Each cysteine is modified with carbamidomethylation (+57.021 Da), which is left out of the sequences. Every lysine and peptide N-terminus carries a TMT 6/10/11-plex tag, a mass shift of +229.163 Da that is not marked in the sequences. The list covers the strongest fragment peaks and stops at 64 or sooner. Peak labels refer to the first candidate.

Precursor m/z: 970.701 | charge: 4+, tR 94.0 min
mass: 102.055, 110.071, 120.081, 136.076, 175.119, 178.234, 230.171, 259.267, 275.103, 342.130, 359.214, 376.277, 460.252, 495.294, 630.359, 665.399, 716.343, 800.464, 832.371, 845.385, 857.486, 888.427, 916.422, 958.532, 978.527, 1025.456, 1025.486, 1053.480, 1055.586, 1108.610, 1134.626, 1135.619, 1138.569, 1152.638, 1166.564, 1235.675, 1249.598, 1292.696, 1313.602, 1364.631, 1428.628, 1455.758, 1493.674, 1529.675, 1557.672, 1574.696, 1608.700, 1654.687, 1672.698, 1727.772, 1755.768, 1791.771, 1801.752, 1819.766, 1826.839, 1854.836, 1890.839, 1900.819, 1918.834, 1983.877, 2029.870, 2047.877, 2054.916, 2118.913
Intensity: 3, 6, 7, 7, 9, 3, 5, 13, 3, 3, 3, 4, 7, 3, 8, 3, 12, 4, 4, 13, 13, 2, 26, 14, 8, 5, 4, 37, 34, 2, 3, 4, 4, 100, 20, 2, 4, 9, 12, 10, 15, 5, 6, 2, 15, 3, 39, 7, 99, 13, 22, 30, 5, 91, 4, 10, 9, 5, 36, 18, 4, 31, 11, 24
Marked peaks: y_12 at 1152.638 | b_13 at 1672.698 | b_14 at 1819.766 | b_13-CH4SO at 1608.700 | b_8 at 1053.480 | b_15 at 1918.834 | y_11 at 1055.586 | b_16 at 2047.877 | a_14 at 1791.771 | b_7 at 916.422 | b_17 at 2118.913 | b_14-CH4SO at 1755.768 | b_9 at 1166.564 | b_16-CH4SO at 1983.877 | b_11 at 1428.628 | b_12 at 1557.672 | y_10 at 958.532 | b_6 at 845.385 | y_9 at 857.486 | b_10 at 1313.602 | b_5 at 716.343 | b_17-CH4SO at 2054.916 | b_15-CH4SO at 1854.836 | b_11-CH4SO at 1364.631 | a_15 at 1890.839 | y_1 at 175.119 | y_14-CH4SO at 1292.696 | y_6 at 630.359 | Y immonium at 136.076 | b_13-H2O at 1654.687 | y_4 at 460.252 | F immonium at 120.081 | H immonium at 110.071 | b_12-CH4SO at 1493.674 | y_15-CH4SO at 1455.758 | b_14-H2O at 1801.752 | tag ion at 230.171 | b_15-H2O at 1900.819 | b_10-CH4SO at 1249.598 | y_12-NH3 at 1135.619 | b_16-H2O at 2029.870 | a_8 at 1025.486 | y_8 at 800.464 | a_9 at 1138.569 | E immonium at 102.055 | b_1 at 359.214 | y_12-H2O at 1134.626 | y_13-CH4SO at 1235.675 | a_12 at 1529.675 | a_7 at 888.427
Best match: EAGNDEAHLM[Oxidation]DEDFVEALEYGM[Oxidation]PPTGGLGIGIDR
How sure: very strong, 99%
Modifications: oxidation on M10 and oxidation on M22; Formula: C163[13C]4H256N41[15N]O60S2; Monoisotopic mass: 3878.7818 Da; Bonds covered: 22 of 33; Protein match: Lysine--tRNA ligase (lysS, P37477); Protein positions: 443-476; Precursor neutral mass: 3878.775 Da

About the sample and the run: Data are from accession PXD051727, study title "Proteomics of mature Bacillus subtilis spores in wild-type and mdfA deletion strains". Organism of origin: Bacillus subtilis PY79. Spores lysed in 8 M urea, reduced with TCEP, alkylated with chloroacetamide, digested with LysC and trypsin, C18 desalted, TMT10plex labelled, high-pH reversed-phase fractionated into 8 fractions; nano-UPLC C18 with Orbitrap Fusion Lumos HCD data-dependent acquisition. Sample conditions: strain: PY79; material: mature spores; extract: high pH reversed-phase peptide fraction; fraction: 2. Protease for the digest: trypsin.